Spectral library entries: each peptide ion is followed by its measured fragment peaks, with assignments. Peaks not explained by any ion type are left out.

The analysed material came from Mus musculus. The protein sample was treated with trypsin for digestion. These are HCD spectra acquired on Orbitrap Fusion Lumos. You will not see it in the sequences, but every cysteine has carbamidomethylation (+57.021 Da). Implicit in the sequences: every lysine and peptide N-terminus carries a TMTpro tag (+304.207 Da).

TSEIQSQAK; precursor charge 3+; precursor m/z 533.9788
101.071 9 immonium Q
102.055 2 immonium E
198.088 5 int. QS-H2O
216.098 8 int. QS
226.164 2 y1++
242.150 4 int. IQ
305.215 4 cleaved tag
406.263 6 b1
424.252 3 y5-H2O++
451.321 39 y1
475.286 4 b2-H2O
493.295 7 b2
522.358 48 y2
594.343 9 a3
604.328 5 b3-H2O
622.338 100 b3
632.406 2 y3-H2O
633.390 9 y3-NH3
650.417 8 y3
707.428 7 a4
717.413 2 b4-H2O
719.441 1 y4-H2O
720.424 3 y4-NH3
735.423 37 b4
737.450 19 y4
835.487 2 a5
848.485 2 y5-NH3
863.482 10 b5
865.508 1 y5
932.503 3 b6-H2O
950.514 2 b6
Certainty: very high